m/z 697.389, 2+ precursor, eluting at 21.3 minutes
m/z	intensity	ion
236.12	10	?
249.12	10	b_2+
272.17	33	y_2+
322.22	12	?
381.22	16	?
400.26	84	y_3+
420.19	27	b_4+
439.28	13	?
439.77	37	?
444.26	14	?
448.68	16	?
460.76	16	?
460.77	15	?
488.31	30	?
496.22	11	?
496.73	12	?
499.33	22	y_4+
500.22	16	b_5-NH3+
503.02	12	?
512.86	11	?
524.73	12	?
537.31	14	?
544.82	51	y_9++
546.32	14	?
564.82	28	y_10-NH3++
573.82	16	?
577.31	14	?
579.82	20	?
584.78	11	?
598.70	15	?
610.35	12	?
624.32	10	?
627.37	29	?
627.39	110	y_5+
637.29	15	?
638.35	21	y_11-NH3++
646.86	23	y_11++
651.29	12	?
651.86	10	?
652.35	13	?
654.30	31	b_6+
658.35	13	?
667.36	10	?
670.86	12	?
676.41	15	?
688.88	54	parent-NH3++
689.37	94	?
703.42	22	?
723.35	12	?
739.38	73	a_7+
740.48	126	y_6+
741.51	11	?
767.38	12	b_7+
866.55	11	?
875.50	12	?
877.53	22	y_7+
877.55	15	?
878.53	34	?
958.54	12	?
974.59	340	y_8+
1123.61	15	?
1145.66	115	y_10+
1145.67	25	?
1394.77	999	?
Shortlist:
#1 TFGNPHIQVKPR [near certain, 99%]
Modifications: none
Elemental formula: C63H100N20O16
Monoisotopic mass: 1392.7626 Da
Intensity explained: 41%
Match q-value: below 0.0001
Protein's organism: Caulobacter vibrioides
Order not shown by the fragments: P11-R12

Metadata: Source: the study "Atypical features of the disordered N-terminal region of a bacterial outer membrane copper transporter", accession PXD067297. Species: Caulobacter vibrioides NA1000. Sample details: strain: NA1000; medium: PYE. Digestion enzyme: trypsin. MS/MS acquired on timsTOF Pro.